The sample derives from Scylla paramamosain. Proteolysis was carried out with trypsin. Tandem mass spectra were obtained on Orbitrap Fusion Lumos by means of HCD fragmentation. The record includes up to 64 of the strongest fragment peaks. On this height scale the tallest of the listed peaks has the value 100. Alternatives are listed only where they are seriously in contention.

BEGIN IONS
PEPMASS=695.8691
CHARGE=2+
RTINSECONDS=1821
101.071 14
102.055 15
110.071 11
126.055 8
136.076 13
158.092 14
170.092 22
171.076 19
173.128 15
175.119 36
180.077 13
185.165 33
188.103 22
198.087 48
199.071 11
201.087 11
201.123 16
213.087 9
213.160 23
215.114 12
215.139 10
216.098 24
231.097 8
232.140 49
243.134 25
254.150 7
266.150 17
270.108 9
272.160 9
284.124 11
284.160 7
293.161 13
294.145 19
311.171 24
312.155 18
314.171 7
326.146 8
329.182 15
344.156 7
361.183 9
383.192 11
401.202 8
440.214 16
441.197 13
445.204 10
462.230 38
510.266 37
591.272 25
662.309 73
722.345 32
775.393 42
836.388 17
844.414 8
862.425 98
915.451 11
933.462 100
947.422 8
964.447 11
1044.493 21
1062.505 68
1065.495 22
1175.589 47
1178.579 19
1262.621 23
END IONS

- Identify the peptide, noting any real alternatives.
  VILTQNPDAYTR, 99%

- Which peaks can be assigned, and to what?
  immonium Q: 101.071
immonium Y: 136.076
y1-17: 158.092
y1: 175.119
a2: 185.165
b2: 213.160
y4: 510.266
y6: 722.345
y7: 836.388
y8-17: 947.422
y8: 964.447
y9: 1065.495
y10: 1178.579

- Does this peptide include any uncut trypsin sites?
  Missed sites: 0.

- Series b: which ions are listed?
  b2.